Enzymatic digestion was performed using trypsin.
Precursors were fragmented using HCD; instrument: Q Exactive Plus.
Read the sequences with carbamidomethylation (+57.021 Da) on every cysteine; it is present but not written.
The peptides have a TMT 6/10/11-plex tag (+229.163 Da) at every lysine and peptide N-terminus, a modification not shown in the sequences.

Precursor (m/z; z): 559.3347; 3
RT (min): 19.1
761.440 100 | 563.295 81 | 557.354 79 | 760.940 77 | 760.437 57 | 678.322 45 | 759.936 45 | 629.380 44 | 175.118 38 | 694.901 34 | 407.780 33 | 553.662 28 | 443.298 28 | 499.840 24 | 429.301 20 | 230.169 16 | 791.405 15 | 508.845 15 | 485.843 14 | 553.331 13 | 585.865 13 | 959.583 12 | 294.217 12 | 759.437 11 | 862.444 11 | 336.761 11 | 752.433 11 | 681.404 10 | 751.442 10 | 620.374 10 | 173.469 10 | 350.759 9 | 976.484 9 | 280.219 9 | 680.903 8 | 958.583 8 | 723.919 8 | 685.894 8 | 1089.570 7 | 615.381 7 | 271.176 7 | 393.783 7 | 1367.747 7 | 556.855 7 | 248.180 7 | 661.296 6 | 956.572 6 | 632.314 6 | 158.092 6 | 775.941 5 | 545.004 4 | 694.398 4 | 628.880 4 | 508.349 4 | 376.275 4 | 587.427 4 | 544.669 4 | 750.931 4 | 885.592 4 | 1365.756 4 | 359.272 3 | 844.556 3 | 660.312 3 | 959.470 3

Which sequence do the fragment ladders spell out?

Precursor neutral mass is 1674.982 Da (m/z 559.3347, charge state 3+).

y ions in order from the C-terminus, measured from water plus a proton (19.018):
y1 175.118: +156.100 = R
y ion 563.295: +388.177 = a stretch of undetermined residues
y ion 678.322: +115.027 = maybe D
y ion 791.405: +113.083 = L/I
y ion 862.444: +71.039 = A
y ion 976.484: +114.040 = N
y ion 1089.570: +113.086 = L/I
Spacing between the final y ion and MH+: 586.42 = K(+229.16) with the terminal +229.16

Stepping through the b ions from the N-terminus, beginning from a proton (1.007):
b1 587.427: +586.420 = K(+229.16) with the terminal +229.16
b ion 885.592: +298.165 = a stretch of undetermined residues

Partial sequence: KLNAL(115.027 Da)(388.177 Da)R. I and L are not distinguished.

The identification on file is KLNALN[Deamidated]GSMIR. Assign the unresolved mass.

115.027 Da is N[Deamidated], whose residues add up to 115.027.
388.177 Da is GSMI, whose residues add up to 388.178.
Its calculated mass is 1674.986 Da, and the precursor gives 1674.982.

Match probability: 0.99
Peak annotations: y1-NH3 at 158.092, y1 at 175.118, whole tag at 230.169, y2-NH3 at 271.176, b1^2 at 294.217, b2^2 at 350.759, b3^2 at 407.780, b4^2 at 443.298, b5^2 at 499.840, p-H2O^3 at 553.331, p-NH3^3 at 553.662, b6^2 at 557.354, y5 at 563.295, b7^2 at 585.865, b1 at 587.427, b8-H2O^2 at 620.374, b8^2 at 629.380, y6-H2O at 660.312, y6-NH3 at 661.296, y6 at 678.322, b9-H2O^2 at 685.894, b9^2 at 694.901, b10^2 at 751.442, y7 at 791.405, y8 at 862.444, b4 at 885.592, y9 at 976.484, y10 at 1089.570